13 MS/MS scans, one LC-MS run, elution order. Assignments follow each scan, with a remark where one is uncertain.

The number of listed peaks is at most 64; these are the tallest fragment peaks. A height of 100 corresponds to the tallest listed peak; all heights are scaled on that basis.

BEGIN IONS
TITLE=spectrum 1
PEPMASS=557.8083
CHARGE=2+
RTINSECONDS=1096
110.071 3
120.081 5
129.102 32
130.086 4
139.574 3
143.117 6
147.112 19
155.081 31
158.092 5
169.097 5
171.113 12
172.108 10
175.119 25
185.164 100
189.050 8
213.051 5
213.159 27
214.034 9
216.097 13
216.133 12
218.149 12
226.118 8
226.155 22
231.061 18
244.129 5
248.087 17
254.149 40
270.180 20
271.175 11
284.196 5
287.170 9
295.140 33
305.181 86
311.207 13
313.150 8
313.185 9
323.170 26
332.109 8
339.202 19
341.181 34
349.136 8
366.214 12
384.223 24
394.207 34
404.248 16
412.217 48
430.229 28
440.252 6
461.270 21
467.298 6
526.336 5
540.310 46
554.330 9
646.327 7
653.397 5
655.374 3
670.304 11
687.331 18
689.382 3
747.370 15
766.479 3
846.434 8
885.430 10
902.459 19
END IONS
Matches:
- IVSKPAGITND (confidence 0.99)
Error: -0.8 ppm
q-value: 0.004
Precursor neutral mass: 1113.602 Da
Fragment matches: 185.164 a2 | 213.159 b2 | 226.118 PAG internal | 231.061 y2-NH3 | 248.087 y2 | 313.185 SKP internal | 332.109 y3-NH3 | 339.202 PAGI internal | 349.136 y3 | 384.223 SKPA internal | 440.252 PAGIT internal | 653.397 b7 | 670.304 y7-NH3 | 687.331 y7 | 766.479 b8 | 885.430 y9-NH3 | 902.459 y9

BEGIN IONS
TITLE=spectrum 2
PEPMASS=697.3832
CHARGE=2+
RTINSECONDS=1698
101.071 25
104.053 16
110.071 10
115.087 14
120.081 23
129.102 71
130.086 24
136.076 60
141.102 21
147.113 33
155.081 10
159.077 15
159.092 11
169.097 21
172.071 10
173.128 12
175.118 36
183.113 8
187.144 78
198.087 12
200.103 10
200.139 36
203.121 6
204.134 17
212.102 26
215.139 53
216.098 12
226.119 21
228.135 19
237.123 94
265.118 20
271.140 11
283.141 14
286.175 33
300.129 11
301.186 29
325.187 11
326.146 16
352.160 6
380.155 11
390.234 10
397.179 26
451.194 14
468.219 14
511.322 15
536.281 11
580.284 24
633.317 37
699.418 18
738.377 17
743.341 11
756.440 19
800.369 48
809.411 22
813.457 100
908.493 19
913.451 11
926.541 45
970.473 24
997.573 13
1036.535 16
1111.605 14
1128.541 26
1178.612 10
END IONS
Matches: unassigned
Precursor neutral mass: 1392.752 Da

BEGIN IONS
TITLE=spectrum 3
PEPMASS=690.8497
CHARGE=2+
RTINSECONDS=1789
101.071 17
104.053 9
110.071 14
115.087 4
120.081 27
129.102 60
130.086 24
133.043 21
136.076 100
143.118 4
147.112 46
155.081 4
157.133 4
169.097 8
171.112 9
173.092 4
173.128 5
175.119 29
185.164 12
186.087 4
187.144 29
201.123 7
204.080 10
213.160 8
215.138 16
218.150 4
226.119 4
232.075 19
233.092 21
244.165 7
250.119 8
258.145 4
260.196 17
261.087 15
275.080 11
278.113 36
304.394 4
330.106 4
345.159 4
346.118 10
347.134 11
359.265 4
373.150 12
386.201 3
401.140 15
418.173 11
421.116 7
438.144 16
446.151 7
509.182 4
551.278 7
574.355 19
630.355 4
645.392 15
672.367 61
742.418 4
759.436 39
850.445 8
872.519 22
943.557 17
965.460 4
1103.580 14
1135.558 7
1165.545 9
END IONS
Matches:
- TLAEDGYAGVEVR via the M+1 peak (confidence 0.25)
Precursor neutral mass: 1379.685 Da (M+1 peak)
Fragment matches: 136.076 imm. Y | 175.119 y1 | 187.144 a2 | 215.138 b2 | 386.201 y3-NH3 | 630.355 y6 | 850.445 y8 | 965.460 y9 | 1165.545 y11

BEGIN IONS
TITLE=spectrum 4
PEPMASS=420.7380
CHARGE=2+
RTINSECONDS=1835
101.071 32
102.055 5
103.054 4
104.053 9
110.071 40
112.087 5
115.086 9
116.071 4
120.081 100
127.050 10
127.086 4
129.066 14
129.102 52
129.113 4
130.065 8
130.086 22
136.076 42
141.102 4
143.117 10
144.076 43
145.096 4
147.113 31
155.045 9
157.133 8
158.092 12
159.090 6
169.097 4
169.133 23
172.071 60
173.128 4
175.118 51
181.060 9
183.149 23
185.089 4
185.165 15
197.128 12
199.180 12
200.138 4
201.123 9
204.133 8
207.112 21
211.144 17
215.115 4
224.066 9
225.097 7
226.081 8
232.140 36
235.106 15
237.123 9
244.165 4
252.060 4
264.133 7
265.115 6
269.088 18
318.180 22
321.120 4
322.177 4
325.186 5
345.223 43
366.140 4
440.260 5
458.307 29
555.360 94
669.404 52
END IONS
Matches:
- (carb)-QNPLLGR (confidence 0.85)
Error: +0.1 ppm
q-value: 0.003
Precursor neutral mass: 839.461 Da
Fragment matches: 101.071 imm. Q | 112.087 imm. R-NH3 | 129.113 imm. R | 144.076 a1 | 158.092 y1-NH3 | 172.071 b1 | 175.118 y1 | 215.115 y2-NH3 | 232.140 y2 | 269.088 b2-NH3 | 325.186 NPL internal | 345.223 y3 | 366.140 b3-NH3 | 458.307 y4 | 555.360 y5 | 669.404 y6

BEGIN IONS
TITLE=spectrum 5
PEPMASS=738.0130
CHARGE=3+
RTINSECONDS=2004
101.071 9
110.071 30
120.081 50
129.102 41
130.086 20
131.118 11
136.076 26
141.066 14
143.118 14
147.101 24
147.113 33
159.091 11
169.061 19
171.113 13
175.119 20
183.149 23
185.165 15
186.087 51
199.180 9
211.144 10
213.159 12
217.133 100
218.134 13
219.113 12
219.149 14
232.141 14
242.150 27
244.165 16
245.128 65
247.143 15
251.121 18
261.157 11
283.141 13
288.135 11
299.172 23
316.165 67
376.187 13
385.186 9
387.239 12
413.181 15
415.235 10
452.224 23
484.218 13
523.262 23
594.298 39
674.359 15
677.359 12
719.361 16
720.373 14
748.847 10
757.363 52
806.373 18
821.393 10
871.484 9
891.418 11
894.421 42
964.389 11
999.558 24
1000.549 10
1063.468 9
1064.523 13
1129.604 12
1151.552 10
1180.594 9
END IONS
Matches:
- ANPFAVDSSGNSGLHYAAGYGR via the M+1 peak (confidence 0.99)
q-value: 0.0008
Precursor neutral mass: 2211.017 Da (M+1 peak)
Fragment matches: 110.071 imm. H | 120.081 imm. F | 136.076 imm. Y | 169.061 b2-NH3 | 175.119 y1 | 186.087 b2 | 232.141 y2 | 283.141 b3 | 316.165 PFA internal | 413.181 b4-NH3 | 415.235 PFAV internal | 452.224 y4 | 484.218 b5-NH3 | 523.262 y5 | 594.298 y6 | 748.847 y15^2 | 757.363 y7 | 891.418 y18^2 | 894.421 y8 | 1064.523 y10 | 1151.552 y11

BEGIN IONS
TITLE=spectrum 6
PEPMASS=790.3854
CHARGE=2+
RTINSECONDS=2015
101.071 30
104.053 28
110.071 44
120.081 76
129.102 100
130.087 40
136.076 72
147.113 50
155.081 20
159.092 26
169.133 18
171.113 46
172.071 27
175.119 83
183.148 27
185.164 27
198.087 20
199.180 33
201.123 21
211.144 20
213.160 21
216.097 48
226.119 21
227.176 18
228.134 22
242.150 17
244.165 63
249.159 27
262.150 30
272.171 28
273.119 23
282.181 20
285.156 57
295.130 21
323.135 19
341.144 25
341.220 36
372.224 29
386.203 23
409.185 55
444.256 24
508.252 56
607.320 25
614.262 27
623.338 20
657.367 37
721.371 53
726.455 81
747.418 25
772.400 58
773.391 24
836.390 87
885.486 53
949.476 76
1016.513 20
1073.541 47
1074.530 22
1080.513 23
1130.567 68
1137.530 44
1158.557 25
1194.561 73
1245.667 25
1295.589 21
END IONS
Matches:
- IGNTGGMLDNVVM(ox)SR (confidence 0.75)
Precursor neutral mass: 1578.756 Da
Fragment matches: 104.053 imm. M | 171.113 b2 | 175.119 y1 | 198.087 TGG-H2O internal | 216.097 TGG internal | 262.150 y2 | 273.119 GNT internal | 285.156 b3 | 386.203 b4 | 409.185 y3 | 444.256 y4-CH4SO | 508.252 y4 | 607.320 y5 | 614.262 b7-NH3 | 657.367 y6-CH4SO | 721.371 y6 | 836.390 y7 | 949.476 y8 | 1016.513 y9-CH4SO | 1073.541 y10-CH4SO | 1080.513 y9 | 1137.530 y10 | 1194.561 y11 | 1295.589 y12

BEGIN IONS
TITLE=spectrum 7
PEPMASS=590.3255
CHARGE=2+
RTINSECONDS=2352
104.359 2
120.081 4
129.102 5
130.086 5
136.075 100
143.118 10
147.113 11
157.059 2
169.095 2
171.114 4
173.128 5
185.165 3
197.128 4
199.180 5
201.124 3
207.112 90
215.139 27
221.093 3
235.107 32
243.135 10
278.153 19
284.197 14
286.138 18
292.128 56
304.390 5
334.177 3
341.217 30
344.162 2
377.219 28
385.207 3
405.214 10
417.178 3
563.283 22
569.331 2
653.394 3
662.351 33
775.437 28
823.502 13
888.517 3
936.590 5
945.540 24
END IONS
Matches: unassigned
Precursor neutral mass: 1178.636 Da

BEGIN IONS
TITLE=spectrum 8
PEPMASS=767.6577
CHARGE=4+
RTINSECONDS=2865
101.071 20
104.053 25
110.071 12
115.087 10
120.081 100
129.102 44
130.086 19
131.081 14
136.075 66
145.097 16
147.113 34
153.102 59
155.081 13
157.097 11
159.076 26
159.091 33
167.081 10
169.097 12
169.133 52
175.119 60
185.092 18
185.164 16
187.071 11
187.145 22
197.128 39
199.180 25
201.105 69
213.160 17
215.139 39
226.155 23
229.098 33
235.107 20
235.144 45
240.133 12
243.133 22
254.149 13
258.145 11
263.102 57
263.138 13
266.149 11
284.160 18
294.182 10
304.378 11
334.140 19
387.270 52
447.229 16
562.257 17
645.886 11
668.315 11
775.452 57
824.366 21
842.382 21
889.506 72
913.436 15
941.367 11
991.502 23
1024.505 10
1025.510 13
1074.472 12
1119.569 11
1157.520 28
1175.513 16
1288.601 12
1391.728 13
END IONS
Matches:
- FDAPAEKEDATIPMP(ox)AVLTSPLRPDLVR via the M+2 peak (confidence 0.30)
- FDAPAEKEDATIPMPAVLTSPLRP(ox)DLVR via the M+2 peak (confidence 0.30)
- FDAPAEKEDATIPMPAVLTSP(ox)LRPDLVR via the M+2 peak (confidence 0.30)
The site of the modification is ambiguous.
Precursor neutral mass: 3066.602 Da (M+2 peak)
Fragment matches (best match): 104.053 imm. M | 120.081 imm. F | 175.119 y1 | 235.107 a2 | 240.133 APA internal | 263.102 b2 | 284.160 P(ox)AV internal | 334.140 b3 | 387.270 y3 | 775.452 y14^2 | 842.382 b16-NH3^2 | 889.506 y16^2 | 1074.472 b10 | 1175.513 b11 | 1288.601 b12

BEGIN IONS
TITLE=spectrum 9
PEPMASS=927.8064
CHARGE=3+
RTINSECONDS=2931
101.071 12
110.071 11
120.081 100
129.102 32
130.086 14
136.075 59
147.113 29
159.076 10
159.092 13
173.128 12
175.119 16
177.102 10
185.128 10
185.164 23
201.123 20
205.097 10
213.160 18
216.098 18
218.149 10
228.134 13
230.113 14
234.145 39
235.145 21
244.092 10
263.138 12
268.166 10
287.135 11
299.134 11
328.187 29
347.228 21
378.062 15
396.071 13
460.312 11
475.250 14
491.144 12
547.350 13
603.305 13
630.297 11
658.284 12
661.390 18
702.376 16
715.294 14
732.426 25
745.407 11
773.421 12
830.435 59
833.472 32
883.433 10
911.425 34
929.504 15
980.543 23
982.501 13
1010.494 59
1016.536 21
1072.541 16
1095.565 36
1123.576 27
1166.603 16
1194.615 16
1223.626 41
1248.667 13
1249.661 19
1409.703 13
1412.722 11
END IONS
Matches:
- VYEEHGPVVIATGGFGADFTADSLLSK via the M+1 peak (confidence 0.90)
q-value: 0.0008
Precursor neutral mass: 2780.397 Da (M+1 peak)
Fragment matches: 110.071 imm. H | 120.081 imm. F | 129.102 y1-H2O | 130.086 y1-NH3 | 136.075 imm. Y | 147.113 y1 | 216.098 TGG internal | 230.113 ATG internal | 234.145 y2 | 235.145 a2 | 244.092 GAD internal | 263.138 b2 | 287.135 ATGG internal | 347.228 y3 | 460.312 y4 | 658.284 b5 | 883.433 a8 | 911.425 b8 | 982.501 a9 | 1010.494 b9 | 1123.576 b10 | 1194.615 b11 | 1409.703 b14

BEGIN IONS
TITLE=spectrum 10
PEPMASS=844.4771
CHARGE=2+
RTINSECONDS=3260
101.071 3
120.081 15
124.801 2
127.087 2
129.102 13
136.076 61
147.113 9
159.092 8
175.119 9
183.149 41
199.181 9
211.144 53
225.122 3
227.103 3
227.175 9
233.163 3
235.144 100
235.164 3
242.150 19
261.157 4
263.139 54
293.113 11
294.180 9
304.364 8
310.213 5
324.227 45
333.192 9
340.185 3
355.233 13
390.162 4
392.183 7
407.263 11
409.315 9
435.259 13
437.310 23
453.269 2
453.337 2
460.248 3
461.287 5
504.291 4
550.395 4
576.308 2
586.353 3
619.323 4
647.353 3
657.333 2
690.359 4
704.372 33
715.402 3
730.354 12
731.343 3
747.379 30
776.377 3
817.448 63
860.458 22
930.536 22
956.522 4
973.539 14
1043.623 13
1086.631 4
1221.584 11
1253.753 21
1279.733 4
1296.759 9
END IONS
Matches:
- VYEPLLLLGADK(carb)WK (confidence 0.85)
Error: +3.1 ppm
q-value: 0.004
Precursor neutral mass: 1686.940 Da
Fragment matches: 129.102 y1-H2O | 136.076 imm. Y | 147.113 y1 | 159.092 imm. W | 183.149 PL-CO internal | 199.181 LL-CO internal | 211.144 PL internal | 227.103 EP internal | 227.175 LL internal | 235.144 a2 | 242.150 LGA internal | 263.139 b2 | 293.113 YE internal | 324.227 PLL internal | 333.192 y2 | 340.185 EPL internal | 355.233 LLGA internal | 390.162 YEP internal | 392.183 b3 | 437.310 PLLL internal | 453.269 EPLL internal | 504.291 y3 | 550.395 PLLLL internal | 619.323 y4 | 690.359 y5 | 715.402 b6 | 730.354 y6-NH3 | 747.379 y6 | 860.458 y7 | 956.522 y8-NH3 | 973.539 y8 | 1086.631 y9 | 1279.733 y11-NH3 | 1296.759 y11

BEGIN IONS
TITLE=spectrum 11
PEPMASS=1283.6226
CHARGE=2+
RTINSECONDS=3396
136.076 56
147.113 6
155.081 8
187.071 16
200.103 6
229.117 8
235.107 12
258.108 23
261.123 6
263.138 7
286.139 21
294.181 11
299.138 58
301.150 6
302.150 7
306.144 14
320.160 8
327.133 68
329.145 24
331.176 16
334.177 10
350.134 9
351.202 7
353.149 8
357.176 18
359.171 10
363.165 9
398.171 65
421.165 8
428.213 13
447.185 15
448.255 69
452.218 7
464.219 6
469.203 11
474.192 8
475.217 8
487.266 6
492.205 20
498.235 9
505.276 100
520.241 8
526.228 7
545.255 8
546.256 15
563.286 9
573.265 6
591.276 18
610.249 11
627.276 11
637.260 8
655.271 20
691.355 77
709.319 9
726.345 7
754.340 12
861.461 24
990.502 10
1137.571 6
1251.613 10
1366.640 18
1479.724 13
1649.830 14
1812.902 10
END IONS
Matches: no confident match
Precursor neutral mass: 2565.231 Da

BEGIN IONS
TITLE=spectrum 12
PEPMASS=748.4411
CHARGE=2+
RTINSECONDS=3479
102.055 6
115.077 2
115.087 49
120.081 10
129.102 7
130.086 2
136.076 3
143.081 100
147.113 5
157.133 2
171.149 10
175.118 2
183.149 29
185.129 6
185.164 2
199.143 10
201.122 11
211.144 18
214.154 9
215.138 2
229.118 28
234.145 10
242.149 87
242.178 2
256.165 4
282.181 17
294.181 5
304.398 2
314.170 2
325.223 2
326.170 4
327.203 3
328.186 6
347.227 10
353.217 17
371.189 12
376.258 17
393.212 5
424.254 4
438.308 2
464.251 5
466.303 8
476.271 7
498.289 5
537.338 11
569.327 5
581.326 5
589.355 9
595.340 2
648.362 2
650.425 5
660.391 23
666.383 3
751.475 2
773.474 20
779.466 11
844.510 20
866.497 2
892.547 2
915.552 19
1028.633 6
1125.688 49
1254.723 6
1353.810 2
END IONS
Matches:
- (carb)-VVEPLAAIALELSK (confidence 0.90)
Error: +1.3 ppm
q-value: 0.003
Precursor neutral mass: 1494.868 Da
Fragment matches: 102.055 imm. E | 115.087 a1 | 129.102 y1-H2O | 130.086 y1-NH3 | 143.081 b1 | 147.113 y1 | 157.133 LA-CO internal | 183.149 PL-CO internal | 185.129 LA internal | 201.122 LS internal | 211.144 PL internal | 214.154 a2 | 229.118 VE internal | 234.145 y2 | 242.149 b2 | 256.165 LAA internal | 282.181 PLA internal | 314.170 ALE internal | 326.170 VEP internal | 327.203 AAIA internal | 347.227 y3 | 353.217 PLAA internal | 371.189 b3 | 466.303 PLAAI internal | 476.271 y4 | 537.338 PLAAIA internal | 581.326 b5 | 589.355 y5 | 660.391 y6 | 773.474 y7 | 844.510 y8 | 915.552 y9 | 1028.633 y10 | 1125.688 y11 | 1254.723 y12 | 1353.810 y13

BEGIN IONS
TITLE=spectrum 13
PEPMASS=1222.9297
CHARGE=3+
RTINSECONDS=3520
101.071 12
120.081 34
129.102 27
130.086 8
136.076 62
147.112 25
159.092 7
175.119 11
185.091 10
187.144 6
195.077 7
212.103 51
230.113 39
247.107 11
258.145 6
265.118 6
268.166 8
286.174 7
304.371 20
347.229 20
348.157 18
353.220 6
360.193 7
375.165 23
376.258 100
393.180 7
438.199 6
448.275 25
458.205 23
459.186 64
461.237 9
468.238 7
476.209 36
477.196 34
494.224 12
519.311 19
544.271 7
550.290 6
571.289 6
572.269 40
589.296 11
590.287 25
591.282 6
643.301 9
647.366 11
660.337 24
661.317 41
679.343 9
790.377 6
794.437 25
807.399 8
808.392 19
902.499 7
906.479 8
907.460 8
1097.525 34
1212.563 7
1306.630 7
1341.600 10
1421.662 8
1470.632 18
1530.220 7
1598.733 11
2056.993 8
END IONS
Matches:
- QTYTIAFVEGSLSPNPITFKEEDGMDFQATTVK via the M+2 peak (confidence 0.50)
- QTYTIAFVEGSLSPNPLTFKEEDGMDFQATTVK via the M+2 peak (confidence 0.50)
These differ only by I and L, which have the same mass.
Precursor neutral mass: 3665.767 Da (M+2 peak)
Fragment matches (best match): 101.071 a1 | 120.081 imm. F | 129.102 y1-H2O | 130.086 y1-NH3 | 136.076 imm. Y | 147.112 y1 | 185.091 SP internal | 212.103 b2-H2O | 230.113 b2 | 247.107 TY-H2O internal | 258.145 KE internal | 265.118 TY internal | 268.166 TIA-H2O internal | 286.174 TIA internal | 347.229 y3 | 375.165 b3-H2O | 393.180 b3 | 448.275 y4 | 476.209 b4-H2O | 477.196 b4-NH3 | 494.224 b4 | 519.311 y5 | 589.296 b5-H2O | 590.287 b5-NH3 | 647.366 y6 | 660.337 b6-H2O | 661.317 b6-NH3 | 794.437 y7 | 807.399 b7-H2O | 808.392 b7-NH3 | 906.479 b8-H2O | 907.460 b8-NH3 | 1097.525 y10 | 1212.563 y11 | 1306.630 y24^2 | 1341.600 y12 | 1470.632 y13 | 1598.733 y14 | 2056.993 y18

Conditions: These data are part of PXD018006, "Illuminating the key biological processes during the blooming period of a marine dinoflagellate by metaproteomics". Taxon: Prorocentrum donghaiense. Cleaved with trypsin. Instrument: Q Exactive HF; fragmentation: HCD.